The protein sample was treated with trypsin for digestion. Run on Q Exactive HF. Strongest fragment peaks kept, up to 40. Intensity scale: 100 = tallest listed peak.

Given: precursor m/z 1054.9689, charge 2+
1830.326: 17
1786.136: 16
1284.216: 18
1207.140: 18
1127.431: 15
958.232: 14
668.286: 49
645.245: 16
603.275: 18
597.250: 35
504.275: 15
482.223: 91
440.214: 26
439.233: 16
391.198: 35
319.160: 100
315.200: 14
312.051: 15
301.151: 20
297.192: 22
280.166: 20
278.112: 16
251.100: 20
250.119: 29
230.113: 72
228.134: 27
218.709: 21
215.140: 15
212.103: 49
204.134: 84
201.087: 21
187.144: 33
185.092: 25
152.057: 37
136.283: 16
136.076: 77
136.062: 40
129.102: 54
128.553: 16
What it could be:
- GATLNYLSYEAEEADYN(+0.98)GK | 90%
Theoretical neutral mass: 2107.9222 Da
Mass error: +0.5 ppm
Explained intensity: 72%
Bond coverage: 6 of 18
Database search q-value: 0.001
From protein: Coagulation factor 5/8 type domain-containing protein (PROFUN_04423, A0A2P6NVK3)
Species: Planoprotostelium fungivorum
Residues whose order the peaks leave open: G1-T3, L4-E13, G18-K19
Identified fragments: 129.102 (y1-18); 136.076 (Y immonium); 187.144 (TL-28 internal); 201.087 (EA internal); 204.134 (y2); 212.103 (b3-18); 215.140 (TL internal); 228.134 (LN internal); 230.113 (b3); 250.119 (NY-28 internal); 251.100 (SY internal); 278.112 (NY internal); 301.151 (y3-18); 319.160 (y3); 391.198 (LNY internal); 439.233 (b5-18); 440.214 (b5-17); 482.223 (y4); 597.250 (y5); 603.275 (b6-17); 668.286 (y6)